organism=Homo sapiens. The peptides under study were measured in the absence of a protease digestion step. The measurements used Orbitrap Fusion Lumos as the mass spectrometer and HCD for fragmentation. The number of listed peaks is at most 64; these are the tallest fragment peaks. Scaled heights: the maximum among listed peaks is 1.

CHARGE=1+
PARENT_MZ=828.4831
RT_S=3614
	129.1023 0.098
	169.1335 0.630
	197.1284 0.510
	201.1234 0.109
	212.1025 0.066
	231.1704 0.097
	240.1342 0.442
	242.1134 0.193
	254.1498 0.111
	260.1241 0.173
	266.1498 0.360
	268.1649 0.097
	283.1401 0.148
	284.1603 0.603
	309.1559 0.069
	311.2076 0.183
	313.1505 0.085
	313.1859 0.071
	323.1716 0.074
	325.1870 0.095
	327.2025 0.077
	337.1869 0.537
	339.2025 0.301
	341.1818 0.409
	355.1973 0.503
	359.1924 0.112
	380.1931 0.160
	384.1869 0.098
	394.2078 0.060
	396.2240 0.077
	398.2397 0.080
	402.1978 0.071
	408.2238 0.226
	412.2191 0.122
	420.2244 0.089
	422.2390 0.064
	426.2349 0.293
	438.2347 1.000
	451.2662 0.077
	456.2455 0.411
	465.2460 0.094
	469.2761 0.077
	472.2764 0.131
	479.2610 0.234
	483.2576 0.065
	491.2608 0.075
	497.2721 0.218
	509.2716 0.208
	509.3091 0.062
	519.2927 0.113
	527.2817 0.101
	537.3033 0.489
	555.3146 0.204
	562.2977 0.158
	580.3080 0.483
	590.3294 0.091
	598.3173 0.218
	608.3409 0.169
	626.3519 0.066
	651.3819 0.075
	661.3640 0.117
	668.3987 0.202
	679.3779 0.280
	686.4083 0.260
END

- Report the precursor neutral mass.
  827.476 Da, found by subtracting 1.00728 from the m/z and multiplying the difference by 1.

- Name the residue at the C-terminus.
  L/I = leucine or isoleucine.

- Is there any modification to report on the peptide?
  No, nothing to report.

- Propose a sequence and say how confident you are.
  AAPVSATVL (almost certain)

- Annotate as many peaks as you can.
  internal-PVS (284.1603) | internal-APVS (355.1973) | b7-H2O (580.3080) | b3 (240.1342) | internal-PVSAT (456.2455) | internal-PVS-H2O (266.1498) | b4 (339.2025) | b5 (426.2349) | b8-H2O (679.3779) | y7 (686.4083) | b6-H2O (479.2610) | b5-H2O (408.2238) | b6 (497.2721) | b7 (598.3173) | internal-PVSATV (555.3146) | y7-H2O (668.3987) | internal-SAT-H2O (242.1134) | a4 (311.2076) | internal-SAT (260.1241) | y5-H2O (472.2764) | internal-VSAT (359.1924) | y2 (231.1704) | internal-APV (268.1649) | a5 (398.2397) | a6 (469.2761)

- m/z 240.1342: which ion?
  The ion observed at m/z 240.1342 is b3. It represents the first 3 residues (AAP), charge 1+.

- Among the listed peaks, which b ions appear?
  b3, b4, b5, b6 and b7.

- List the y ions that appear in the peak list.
  y2 and y7.